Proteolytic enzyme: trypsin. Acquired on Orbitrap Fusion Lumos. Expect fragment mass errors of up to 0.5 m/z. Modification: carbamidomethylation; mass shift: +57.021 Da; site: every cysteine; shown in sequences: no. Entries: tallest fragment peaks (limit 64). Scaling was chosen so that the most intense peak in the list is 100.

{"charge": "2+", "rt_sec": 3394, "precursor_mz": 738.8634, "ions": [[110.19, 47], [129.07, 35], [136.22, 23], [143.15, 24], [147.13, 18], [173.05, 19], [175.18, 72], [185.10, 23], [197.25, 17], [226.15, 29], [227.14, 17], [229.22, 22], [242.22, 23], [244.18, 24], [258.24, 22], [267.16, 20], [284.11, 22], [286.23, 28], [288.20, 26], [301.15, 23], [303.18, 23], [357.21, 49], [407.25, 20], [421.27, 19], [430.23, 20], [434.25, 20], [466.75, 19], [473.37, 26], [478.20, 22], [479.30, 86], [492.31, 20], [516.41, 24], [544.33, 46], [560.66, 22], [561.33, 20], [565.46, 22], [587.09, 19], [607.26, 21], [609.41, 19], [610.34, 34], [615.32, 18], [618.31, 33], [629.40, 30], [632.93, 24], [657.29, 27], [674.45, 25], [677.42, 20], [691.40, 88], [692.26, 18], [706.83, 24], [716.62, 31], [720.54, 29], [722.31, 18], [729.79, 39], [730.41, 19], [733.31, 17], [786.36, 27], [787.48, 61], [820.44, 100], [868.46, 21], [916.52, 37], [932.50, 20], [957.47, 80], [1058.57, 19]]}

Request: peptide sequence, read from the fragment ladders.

With a charge of 2+, the precursor at m/z 738.8634 amounts to 1475.712 Da as a neutral molecule.

y series | from C-terminus | start H2O + H+ (19.018):
y1 175.18: +156.16 = R
y2 303.18: +128.00 = K/Q
y4 473.37: +170.19 = a gap that could be A + V, or G + L/I
y5 544.33: +70.96 = A
y6 691.40: +147.07 = F
y7 820.44: +129.04 = E
y8 957.47: +137.03 = H
Whole peptide (MH+) minus the last y ion: 519.25 = a gap of unknown composition

We read the b series from the N-terminus, starting from a proton (1.007):
b ion 129.07: +128.06 = a gap that could be K/Q, or A + G
b ion 242.22: +113.15 = L/I
b ion 357.21: +114.99 = D
b ion 657.29: +300.08 = a gap that could be H + Y, or N + W
b ion 786.36: +129.07 = E

Joining the ladders at b 357.21 and y 957.47: 163.05 = Y

Partial sequence: (128.06 Da)LDYHEFA(170.19 Da)(K/Q)R. L stands for leucine or isoleucine, which have the same mass.

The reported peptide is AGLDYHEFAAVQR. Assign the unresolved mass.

AG weighs 128.059, for the gap of 128.06.
AV weighs 170.106, for the gap of 170.19.
The whole peptide comes to 1475.716 Da, against 1475.712 measured.

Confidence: near certain
What each peak is: 110.19 H immonium; 129.07 b2; 136.22 Y immonium; 175.18 y1; 242.22 b3; 303.18 y2; 357.21 b4; 473.37 y4; 479.30 y8^2; 492.31 a5; 544.33 y5; 618.31 y10^2; 657.29 b6; 691.40 y6; 692.26 y6 iso1; 729.79 prec-H2O^2; 786.36 b7; 820.44 y7; 957.47 y8